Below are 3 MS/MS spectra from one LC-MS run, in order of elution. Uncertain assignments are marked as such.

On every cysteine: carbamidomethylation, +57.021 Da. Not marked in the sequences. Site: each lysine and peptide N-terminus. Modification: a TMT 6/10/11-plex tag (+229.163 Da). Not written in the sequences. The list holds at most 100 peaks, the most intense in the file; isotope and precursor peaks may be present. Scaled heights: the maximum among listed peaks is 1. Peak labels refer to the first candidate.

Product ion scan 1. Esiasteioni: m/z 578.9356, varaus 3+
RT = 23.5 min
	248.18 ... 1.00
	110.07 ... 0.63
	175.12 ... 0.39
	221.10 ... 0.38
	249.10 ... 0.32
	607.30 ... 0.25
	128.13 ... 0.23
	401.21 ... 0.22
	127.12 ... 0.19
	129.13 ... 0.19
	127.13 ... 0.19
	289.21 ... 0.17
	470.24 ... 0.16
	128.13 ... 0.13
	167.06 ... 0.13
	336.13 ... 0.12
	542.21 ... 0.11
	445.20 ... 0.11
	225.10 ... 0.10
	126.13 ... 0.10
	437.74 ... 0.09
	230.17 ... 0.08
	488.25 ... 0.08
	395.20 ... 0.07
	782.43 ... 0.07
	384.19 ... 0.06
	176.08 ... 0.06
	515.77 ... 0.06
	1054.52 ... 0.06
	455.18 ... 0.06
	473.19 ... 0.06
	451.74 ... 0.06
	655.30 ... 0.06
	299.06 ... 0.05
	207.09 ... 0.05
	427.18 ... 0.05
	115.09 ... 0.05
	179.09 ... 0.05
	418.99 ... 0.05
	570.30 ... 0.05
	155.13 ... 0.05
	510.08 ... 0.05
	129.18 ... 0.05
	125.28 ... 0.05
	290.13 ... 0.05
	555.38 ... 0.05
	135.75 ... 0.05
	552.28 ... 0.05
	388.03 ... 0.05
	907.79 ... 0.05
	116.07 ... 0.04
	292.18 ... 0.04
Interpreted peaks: none
Possible peptides: unknown

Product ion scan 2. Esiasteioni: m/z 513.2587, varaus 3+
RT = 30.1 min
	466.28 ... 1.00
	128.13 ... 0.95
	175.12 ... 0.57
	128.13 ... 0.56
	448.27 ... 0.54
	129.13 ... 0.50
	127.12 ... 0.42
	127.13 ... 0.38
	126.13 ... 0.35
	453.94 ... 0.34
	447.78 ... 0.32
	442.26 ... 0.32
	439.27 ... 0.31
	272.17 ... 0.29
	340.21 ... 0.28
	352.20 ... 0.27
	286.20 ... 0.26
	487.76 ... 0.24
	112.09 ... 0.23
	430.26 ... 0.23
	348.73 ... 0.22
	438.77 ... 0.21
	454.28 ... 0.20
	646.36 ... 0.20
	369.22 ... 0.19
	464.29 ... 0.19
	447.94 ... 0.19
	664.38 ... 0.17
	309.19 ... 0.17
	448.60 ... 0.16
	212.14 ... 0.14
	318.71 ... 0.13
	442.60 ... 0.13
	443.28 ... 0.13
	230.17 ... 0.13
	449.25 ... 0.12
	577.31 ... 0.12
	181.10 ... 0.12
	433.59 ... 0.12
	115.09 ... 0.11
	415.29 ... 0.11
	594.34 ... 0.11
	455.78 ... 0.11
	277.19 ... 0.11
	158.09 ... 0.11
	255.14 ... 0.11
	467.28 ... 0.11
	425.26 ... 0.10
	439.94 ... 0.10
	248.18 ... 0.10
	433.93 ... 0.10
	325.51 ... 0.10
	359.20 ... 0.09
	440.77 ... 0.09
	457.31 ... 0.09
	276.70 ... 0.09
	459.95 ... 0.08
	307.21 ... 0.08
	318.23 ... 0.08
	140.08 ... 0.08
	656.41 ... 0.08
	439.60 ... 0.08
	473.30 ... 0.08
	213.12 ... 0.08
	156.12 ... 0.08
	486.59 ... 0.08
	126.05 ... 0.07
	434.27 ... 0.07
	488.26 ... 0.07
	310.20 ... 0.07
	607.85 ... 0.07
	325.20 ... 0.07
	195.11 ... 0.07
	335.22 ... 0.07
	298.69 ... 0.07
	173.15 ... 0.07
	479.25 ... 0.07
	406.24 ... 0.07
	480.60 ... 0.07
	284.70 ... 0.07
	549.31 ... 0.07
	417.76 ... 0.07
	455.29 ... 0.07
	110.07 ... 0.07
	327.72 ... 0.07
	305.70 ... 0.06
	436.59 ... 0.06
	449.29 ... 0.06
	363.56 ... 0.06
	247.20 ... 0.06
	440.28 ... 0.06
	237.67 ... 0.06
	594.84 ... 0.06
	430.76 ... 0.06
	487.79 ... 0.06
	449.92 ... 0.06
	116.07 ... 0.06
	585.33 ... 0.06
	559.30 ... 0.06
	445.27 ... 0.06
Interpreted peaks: none
Possible peptides: no reliable match

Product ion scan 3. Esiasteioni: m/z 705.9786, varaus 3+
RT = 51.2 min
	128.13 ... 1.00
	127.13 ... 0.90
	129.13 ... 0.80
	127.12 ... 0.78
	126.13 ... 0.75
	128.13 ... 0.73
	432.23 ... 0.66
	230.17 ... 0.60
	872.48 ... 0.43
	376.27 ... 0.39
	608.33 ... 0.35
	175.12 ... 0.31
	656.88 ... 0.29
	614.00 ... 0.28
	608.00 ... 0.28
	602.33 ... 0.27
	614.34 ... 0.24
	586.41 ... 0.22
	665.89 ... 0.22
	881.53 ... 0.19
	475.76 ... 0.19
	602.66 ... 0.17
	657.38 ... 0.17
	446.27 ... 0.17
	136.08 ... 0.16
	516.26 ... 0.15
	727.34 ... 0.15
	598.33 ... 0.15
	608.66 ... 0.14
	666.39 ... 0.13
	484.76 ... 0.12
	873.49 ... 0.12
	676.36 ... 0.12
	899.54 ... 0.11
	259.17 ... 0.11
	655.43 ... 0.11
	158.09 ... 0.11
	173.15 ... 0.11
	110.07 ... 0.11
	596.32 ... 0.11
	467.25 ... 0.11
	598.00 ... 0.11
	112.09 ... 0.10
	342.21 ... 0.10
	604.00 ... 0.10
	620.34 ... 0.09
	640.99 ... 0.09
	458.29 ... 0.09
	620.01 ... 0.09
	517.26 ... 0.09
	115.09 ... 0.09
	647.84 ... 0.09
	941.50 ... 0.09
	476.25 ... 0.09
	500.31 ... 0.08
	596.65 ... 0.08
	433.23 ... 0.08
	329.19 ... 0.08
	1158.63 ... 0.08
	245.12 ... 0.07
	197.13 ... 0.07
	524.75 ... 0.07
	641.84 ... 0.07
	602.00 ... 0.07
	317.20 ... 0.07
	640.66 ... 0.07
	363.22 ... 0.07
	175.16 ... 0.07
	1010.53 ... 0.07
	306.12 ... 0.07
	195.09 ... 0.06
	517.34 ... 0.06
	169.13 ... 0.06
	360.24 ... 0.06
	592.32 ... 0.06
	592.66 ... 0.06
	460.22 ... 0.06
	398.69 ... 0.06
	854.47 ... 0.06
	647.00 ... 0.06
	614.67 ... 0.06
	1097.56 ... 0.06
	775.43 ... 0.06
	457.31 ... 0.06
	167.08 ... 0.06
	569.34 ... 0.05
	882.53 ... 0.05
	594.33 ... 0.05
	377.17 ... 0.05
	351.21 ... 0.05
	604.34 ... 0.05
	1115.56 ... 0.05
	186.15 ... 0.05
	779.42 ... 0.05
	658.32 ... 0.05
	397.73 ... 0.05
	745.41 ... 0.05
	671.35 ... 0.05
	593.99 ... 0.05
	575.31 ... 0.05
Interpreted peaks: none
Possible peptides: no confident match

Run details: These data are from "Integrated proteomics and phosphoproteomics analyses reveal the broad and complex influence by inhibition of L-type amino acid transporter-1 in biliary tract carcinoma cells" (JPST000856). Sample origin: Homo sapiens. The sample: strain: KKU-055; material: biliary tract cancer cells; extract: IMAC phosphopeptide enrichment. Proteins were digested with trypsin. Recorded on Q Exactive.